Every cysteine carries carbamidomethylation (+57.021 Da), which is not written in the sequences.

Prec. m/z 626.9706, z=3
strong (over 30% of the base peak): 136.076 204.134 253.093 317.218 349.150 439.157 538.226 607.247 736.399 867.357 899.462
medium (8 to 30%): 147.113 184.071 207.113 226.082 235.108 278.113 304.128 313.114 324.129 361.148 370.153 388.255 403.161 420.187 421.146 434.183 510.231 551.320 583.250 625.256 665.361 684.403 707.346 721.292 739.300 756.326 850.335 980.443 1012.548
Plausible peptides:
  DHADVSNQLYANYAIGK 0.99
PTMs: none
Monoisotopic mass: 1877.8908 Da
Mass error: -0.4 ppm
Share of listed intensity explained: 90%
Cleavages seen: 15 of 16
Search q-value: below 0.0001
Measured neutral mass: 1877.890 Da
Fragment assignments: Y immonium 136.08; y1 147.11; y2 204.13; internal YA-CO 207.11; internal YA 235.11; b2 253.09; internal NY 278.11; b6-H2O^2+ 304.13; y3 317.22; b3 324.13; internal YAN 349.15; b7-H2O^2+ 361.15; b7^2+ 370.15; y4 388.26; internal ANYA 420.19; b4-H2O 421.15; b8^2+ 434.18; b4 439.16; a5 510.23; b5 538.23; y5 551.32; b6-H2O 607.25; b6 625.26; y6 665.36; b7-H2O 721.29; y7 736.40; b7 739.30; b8-NH3 850.34; b8 867.36; y8 899.46; b9 980.44; y9 1012.55

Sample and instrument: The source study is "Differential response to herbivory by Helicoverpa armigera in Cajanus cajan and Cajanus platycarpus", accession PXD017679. In terms of species, the sample is from Cajanus cajan. The peptides come from proteins digested with trypsin. Which instrument? Q Exactive HF.